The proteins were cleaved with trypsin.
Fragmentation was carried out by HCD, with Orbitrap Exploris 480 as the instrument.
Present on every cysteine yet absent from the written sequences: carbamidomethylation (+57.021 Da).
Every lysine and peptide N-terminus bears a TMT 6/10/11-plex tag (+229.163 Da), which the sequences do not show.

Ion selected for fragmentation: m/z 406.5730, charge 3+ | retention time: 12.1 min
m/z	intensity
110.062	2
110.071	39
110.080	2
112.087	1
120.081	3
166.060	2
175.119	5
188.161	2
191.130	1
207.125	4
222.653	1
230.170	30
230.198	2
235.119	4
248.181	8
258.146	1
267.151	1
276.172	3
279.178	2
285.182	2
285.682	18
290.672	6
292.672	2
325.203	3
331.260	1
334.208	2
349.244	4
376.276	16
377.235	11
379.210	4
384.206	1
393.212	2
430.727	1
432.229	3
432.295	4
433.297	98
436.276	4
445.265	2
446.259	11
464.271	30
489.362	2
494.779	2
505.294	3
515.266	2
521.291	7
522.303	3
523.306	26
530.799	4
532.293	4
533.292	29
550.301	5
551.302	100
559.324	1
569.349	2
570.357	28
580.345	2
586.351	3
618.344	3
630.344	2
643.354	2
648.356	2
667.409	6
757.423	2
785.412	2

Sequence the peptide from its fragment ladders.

Neutral precursor mass: 1216.697 Da, from m/z 406.5730 at charge 3+.

y series read C-terminus first; origin at water plus a proton (19.018):
y1 376.276: +357.258 = K(+229.16)
y2 433.297: +57.021 = G
y3 570.357: +137.060 = H
y4 667.409: +97.052 = P
Final y -> MH+: 550.30 = residues not identified by this step

b ions, from the N-terminus, starting at a proton (1.007):
b1 377.235: +376.228 = F with the terminal +229.16
b2 464.271: +87.036 = S
b3 551.302: +87.031 = S
b4 648.356: +97.054 = P
b5 785.412: +137.056 = H
Going from the last b ion to the whole peptide (MH+ minus water): 414.28 = maybe G + K(+229.16); order not shown

This spectrum was matched to FSSPHGK, which has a computed mass of 1216.697 Da.

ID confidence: secure, 99%
Marked peaks:
m/z 110.07: imm. H
m/z 120.08: imm. F
m/z 207.13: PH-CO internal
m/z 230.17: tag ion
m/z 235.12: PH internal
m/z 285.68: y(3)^2+
m/z 334.21: y(4)^2+
m/z 349.24: a(1)
m/z 376.28: y(1)
m/z 377.24: b(1)
m/z 384.21: b(5)-H2O^2+
m/z 393.21: b(5)^2+
m/z 433.30: y(2)
m/z 436.28: a(2)
m/z 446.26: b(2)-H2O
m/z 464.27: b(2)
m/z 523.31: a(3)
m/z 533.29: b(3)-H2O
m/z 551.30: b(3)
m/z 570.36: y(3)
m/z 630.34: b(4)-H2O
m/z 648.36: b(4)
m/z 667.41: y(4)
m/z 757.42: a(5)
m/z 785.41: b(5)